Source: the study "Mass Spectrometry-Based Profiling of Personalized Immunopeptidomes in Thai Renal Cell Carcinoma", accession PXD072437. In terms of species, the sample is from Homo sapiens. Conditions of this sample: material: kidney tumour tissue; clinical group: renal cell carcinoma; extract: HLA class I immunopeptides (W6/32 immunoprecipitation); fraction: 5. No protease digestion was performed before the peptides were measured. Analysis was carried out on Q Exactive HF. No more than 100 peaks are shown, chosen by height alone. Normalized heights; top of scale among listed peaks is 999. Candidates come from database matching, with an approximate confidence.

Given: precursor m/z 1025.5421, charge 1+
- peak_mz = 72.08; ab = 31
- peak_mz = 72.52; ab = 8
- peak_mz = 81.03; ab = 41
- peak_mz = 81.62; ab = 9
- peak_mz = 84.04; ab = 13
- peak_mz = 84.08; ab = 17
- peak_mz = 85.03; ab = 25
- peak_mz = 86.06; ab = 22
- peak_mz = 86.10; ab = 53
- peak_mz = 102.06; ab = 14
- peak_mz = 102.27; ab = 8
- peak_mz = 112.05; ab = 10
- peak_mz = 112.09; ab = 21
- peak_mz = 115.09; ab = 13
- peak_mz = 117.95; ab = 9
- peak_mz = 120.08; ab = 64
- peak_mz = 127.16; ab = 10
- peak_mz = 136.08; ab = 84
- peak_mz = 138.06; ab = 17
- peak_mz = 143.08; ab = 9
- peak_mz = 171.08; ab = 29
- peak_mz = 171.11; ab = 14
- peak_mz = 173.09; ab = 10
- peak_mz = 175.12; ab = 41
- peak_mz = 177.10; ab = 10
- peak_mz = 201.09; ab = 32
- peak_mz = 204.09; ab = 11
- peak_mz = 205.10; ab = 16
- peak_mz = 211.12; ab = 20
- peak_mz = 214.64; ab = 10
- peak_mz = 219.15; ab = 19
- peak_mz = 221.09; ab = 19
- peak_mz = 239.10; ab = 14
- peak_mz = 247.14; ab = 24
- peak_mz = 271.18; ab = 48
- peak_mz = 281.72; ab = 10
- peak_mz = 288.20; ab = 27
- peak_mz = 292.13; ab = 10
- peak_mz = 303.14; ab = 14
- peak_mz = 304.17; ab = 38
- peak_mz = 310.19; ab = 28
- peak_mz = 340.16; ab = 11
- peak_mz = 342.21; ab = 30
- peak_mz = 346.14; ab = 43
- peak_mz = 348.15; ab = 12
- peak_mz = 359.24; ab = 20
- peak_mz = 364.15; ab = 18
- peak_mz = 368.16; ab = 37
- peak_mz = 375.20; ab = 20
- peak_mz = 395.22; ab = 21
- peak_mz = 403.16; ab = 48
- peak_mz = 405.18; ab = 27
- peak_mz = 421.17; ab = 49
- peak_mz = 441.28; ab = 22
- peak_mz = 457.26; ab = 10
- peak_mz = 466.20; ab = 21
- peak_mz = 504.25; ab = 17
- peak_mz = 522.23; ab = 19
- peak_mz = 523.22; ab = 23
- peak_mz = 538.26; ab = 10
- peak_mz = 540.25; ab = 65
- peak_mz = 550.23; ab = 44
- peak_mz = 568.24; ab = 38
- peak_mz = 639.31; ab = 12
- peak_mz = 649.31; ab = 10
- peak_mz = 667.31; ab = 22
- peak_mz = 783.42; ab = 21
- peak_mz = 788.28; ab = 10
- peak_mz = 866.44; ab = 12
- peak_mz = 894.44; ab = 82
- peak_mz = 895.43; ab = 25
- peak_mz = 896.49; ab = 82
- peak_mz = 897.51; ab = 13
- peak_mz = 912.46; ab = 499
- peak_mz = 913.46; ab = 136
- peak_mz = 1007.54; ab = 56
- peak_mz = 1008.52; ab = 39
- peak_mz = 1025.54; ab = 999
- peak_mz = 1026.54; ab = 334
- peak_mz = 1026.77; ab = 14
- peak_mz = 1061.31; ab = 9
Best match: EAYGFVARI
ID confidence: 99%
Alternatives: -
Modified residues: none | Precursor mass error: +0.6 ppm | Explained intensity: 61% | Backbone bonds with an ion: 8 of 8 | Protein's organism: Homo sapiens | Stretches of unproven order: none
Marked peaks:
- 72.08: Imm-V
- 84.04: Imm-E-H2O
- 86.10: Imm-L/I
- 102.06: a1
- 112.09: Imm-R-NH3
- 120.08: Imm-F
- 136.08: Imm-Y
- 173.09: a2
- 201.09: b2
- 288.20: y2
- 292.13: internal AYG
- 304.17: internal GFV
- 359.24: y3
- 364.15: b3
- 368.16: internal YGF
- 375.20: internal GFVA
- 403.16: b4-H2O
- 421.17: b4
- 441.28: y4-NH3
- 540.25: a5
- 550.23: b5-H2O
- 568.24: b5
- 649.31: b6-H2O
- 667.31: b6
- 894.44: b8
- 896.49: y8
- 1007.54: parent-H2O
- 1008.52: parent-NH3
- 1025.54: parent
- 1026.54: parent isotope